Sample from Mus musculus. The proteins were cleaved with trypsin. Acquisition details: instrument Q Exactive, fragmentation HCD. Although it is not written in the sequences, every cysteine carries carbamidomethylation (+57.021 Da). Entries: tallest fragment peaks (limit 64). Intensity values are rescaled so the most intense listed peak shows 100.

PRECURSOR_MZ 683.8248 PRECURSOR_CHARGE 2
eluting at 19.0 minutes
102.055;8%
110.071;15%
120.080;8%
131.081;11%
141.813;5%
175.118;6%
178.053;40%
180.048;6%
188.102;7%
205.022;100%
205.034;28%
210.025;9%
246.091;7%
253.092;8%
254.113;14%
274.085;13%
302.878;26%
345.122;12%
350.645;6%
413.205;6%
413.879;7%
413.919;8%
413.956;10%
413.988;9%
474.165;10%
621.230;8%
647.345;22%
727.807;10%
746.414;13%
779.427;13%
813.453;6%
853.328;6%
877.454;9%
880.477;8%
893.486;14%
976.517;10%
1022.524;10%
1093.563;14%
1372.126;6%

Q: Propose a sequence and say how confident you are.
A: {"[Delta:H(2)C(2)]-SCAEFVSGSQLR": "85%", "something else": "15%"}

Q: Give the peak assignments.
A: 175.118 [y1], 647.345 [y6], 746.414 [y7], 893.486 [y8], 1022.524 [y9], 1093.563 [y10], 274.085 [b2], 345.122 [b3], 474.165 [b4], 621.230 [b5], 246.091 [a2], 102.055 [Imm-E], 120.080 [Imm-F]

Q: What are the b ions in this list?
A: b2, b3, b4 and b5.

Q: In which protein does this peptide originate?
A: ATP synthase peripheral stalk subunit d, mitochondrial (Atp5pd, Q9DCX2), residues 100 to 111.

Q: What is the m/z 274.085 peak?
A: m/z 274.085, ion b2, the first 2 residues (SC), charge 1+.

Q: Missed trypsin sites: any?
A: None present.